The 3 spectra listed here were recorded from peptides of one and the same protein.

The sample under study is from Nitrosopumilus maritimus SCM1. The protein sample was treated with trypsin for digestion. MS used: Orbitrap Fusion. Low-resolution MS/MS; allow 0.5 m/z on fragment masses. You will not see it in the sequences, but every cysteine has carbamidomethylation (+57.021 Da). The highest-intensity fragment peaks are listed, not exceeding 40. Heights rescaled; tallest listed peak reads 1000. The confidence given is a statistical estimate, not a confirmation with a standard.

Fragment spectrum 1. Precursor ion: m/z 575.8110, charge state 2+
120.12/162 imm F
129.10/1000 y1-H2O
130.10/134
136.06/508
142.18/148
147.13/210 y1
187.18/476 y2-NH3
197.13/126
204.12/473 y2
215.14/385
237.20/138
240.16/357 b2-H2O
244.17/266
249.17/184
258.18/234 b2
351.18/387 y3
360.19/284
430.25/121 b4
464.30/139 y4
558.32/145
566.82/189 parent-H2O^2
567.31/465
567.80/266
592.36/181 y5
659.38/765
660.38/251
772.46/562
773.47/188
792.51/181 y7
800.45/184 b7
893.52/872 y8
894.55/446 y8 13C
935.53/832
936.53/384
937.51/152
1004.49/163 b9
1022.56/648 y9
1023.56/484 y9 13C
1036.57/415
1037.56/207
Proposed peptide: KETAEQIFGK
Probability: 99%

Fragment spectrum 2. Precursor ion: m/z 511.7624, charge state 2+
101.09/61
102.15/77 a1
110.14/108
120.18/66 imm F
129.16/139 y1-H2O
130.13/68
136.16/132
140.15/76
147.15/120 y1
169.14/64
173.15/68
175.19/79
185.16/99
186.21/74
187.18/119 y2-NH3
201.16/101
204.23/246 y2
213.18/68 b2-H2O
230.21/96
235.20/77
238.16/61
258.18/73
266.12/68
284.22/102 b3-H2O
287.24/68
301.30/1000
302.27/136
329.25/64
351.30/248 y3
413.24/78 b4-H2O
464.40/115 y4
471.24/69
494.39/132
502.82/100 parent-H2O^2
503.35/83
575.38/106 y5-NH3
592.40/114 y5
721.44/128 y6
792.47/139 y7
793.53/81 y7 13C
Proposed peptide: ETAEQIFGK
Probability: 99%

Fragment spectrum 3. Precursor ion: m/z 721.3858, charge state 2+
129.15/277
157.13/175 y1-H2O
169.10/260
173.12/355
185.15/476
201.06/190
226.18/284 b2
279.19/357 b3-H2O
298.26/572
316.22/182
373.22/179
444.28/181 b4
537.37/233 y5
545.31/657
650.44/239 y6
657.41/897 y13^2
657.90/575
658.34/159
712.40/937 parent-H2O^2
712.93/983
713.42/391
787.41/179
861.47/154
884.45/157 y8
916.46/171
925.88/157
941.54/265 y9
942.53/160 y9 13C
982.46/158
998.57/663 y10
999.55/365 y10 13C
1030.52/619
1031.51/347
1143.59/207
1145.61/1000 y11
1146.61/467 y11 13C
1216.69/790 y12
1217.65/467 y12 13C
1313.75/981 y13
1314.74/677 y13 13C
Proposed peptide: KPAFGGYAISFAGR
Probability: 99%

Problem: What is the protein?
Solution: DNA topoisomerase I-fused to SWI domain (Nmar_1611, A9A629).

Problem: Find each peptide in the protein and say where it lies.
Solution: KPAFGGYAISFAGR (37-50), KETAEQIFGK (51-60), ETAEQIFGK (52-60).

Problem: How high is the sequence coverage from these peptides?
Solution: Sequence coverage is 29% (24 of 84 residues).